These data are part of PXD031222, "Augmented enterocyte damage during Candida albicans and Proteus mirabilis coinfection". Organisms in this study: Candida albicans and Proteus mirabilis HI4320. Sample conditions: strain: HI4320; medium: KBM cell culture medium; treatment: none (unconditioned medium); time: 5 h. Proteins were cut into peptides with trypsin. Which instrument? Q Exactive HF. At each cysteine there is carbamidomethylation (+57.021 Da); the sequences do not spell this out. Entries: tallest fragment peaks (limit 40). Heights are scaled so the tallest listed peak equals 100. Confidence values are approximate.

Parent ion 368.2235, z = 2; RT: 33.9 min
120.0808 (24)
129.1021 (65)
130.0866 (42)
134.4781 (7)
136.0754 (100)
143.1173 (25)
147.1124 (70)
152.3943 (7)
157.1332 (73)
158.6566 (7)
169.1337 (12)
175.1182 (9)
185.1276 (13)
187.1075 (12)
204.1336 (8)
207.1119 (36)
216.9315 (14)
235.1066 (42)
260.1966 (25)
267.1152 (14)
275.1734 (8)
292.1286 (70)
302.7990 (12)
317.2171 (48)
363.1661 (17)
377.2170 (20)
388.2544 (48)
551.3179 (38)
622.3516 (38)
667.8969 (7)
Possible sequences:
  LAYAGLK [very strong]
Modifications: none | Matched intensity: 80% | Backbone bonds with an ion: 6 of 6 | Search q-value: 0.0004 | Residues the ladder does not order: none
Peak annotations:
129.1021 → y1-H2O
130.0866 → y1-NH3
136.0754 → imm(Y)
147.1124 → y1
157.1332 → a2
185.1276 → b2
207.1119 → AY-CO internal
235.1066 → AY internal
260.1966 → y2
292.1286 → YAG internal
317.2171 → y3
363.1661 → AYAG internal
388.2544 → y4
551.3179 → y5
622.3516 → y6